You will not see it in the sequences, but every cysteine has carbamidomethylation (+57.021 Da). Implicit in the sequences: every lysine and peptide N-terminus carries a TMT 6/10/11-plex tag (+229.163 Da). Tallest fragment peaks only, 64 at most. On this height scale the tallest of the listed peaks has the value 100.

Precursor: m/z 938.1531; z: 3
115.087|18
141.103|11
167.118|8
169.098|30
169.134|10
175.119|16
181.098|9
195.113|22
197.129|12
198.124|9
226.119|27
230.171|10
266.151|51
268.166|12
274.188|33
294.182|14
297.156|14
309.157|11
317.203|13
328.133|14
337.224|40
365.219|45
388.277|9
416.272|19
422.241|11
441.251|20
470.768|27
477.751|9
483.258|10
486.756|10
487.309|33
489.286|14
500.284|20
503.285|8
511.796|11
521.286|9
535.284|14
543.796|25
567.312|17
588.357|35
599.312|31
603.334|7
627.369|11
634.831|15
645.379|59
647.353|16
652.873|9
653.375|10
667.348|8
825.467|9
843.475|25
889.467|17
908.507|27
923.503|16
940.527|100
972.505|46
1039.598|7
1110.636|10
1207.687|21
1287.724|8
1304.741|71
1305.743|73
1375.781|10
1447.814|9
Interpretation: SVATGPM(ox)T(ph)PQAAAPPAVPPVFPEVR (99%)
Formula: C121[13C]4H200N30[15N]O38PS
Bonds covered: 17 of 24
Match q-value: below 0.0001
From protein: G protein-regulated inducer of neurite outgrowth 1 (Gprin1, Q3UNH4)
Location: 788-812
Species: Mus musculus
Order taken from the database: P6-M7, T8-A12, P19-V20, P22-E23
Peak annotations:
115.087|18 none
141.103|11 AP-CO internal
167.118|8 PP-CO internal
169.098|30 AP internal
169.134|10 VP-CO internal
175.119|16 y1
181.098|9 none
195.113|22 PP internal
197.129|12 VP internal
198.124|9 PQ-CO internal
226.119|27 PQ internal
230.171|10 cleaved tag
266.151|51 APP internal
268.166|12 PAV internal
274.188|33 y2
294.182|14 VPP internal
297.156|14 PQA internal
309.157|11 none
317.203|13 b1
328.133|14 none
337.224|40 none
365.219|45 PPAV internal
388.277|9 a2
416.272|19 b2
422.241|11 y7++
441.251|20 PPVF internal
470.768|27 y8++
477.751|9 none
483.258|10 y4-NH3
486.756|10 none
487.309|33 b3
489.286|14 none
500.284|20 y4
503.285|8 none
511.796|11 none
521.286|9 none
535.284|14 none
543.796|25 none
567.312|17 none
588.357|35 b4
599.312|31 none
603.334|7 none
627.369|11 b5-H2O
634.831|15 none
645.379|59 b5
647.353|16 y5
652.873|9 y12++
653.375|10 y12++ isotope
667.348|8 PPVFPE internal
825.467|9 y7-H2O
843.475|25 y7
889.467|17 b7
908.507|27 none
923.503|16 y8-NH3
940.527|100 y8
972.505|46 b8-H3PO4
1039.598|7 y9
1110.636|10 y10
1207.687|21 y11
1287.724|8 y12-NH3
1304.741|71 y12
1305.743|73 y12 isotope
1375.781|10 y13
1447.814|9 none

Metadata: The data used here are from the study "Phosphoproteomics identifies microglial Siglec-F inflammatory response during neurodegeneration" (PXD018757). Sampled organism(s): Mus musculus. Sample details: method: TMT labelled, phosphopeptide enrichment, LC-MS/MS. Digestion enzyme: trypsin. Fragmentation type: HCD.